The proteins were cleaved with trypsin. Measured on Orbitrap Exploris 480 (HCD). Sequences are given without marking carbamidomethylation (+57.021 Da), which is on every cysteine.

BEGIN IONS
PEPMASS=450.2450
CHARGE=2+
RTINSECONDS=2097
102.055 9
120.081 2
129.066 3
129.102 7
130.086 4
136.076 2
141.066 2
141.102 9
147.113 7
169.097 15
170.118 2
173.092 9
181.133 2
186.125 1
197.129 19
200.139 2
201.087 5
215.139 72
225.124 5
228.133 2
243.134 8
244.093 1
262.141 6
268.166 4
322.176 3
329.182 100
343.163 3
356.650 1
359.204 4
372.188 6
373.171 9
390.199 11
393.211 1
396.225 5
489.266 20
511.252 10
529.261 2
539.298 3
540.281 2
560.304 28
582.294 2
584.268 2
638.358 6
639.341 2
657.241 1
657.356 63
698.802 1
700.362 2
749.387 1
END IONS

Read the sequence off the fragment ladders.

In neutral form, the 2+ precursor at m/z 450.2450 has a mass of 898.475 Da.

y series from the C-terminal end, starting value H2O + H+ (19.018):
y1 147.113: +128.095 = K
y2 262.141: +115.028 = D
y3 390.199: +128.058 = Q
y4 489.266: +99.067 = V
y5 560.304: +71.038 = A
y6 657.356: +97.052 = P
How far from the last y ion to MH+? 242.13 = a gap (could be E + L/I, or K + N, in either order)

Sequence with mass gaps: [242.13 Da]PAVQDK.

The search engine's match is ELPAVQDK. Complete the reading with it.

Gap 242.13 -> EL (242.127)
The peptide's calculated mass is 898.476 Da.

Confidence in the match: confident
Peaks accounted for:
a1 102.055
y1-H2O 129.102
y1-NH3 130.086
internal PA-CO 141.102
y1 147.113
internal PA 169.097
internal VQ-CO 200.139
a2 215.139
b2-H2O 225.124
internal VQ 228.133
b2 243.134
internal QD 244.093
y2 262.141
internal PAV 268.166
b3-H2O 322.176
y6 2+ 329.182
internal VQD 343.163
y3-H2O 372.188
y3-NH3 373.171
y3 390.199
b4-H2O 393.211
internal PAVQ 396.225
y4 489.266
internal PAVQD 511.252
y5 560.304
y6-H2O 639.341
y6 657.356